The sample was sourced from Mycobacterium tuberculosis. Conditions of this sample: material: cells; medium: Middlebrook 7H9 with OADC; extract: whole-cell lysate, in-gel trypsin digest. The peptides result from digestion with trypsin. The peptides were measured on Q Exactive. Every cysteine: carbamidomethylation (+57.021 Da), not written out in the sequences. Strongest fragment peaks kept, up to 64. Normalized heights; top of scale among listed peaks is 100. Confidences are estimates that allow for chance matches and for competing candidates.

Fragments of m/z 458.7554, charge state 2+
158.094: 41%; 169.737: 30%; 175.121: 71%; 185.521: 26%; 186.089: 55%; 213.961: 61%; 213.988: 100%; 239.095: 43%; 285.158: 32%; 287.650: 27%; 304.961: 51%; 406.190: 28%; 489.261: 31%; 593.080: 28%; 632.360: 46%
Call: NAVLLACR
Certainty: 0.95
Modified residues: only the fixed ones | Molecular formula: C38H69N13O11S | Precursor mass error: +0.2 ppm | Precursor neutral mass: 915.496 Da
Assignments:
158.094,a2
175.121,y1
186.089,b2
285.158,b3
406.190,y3
632.360,y5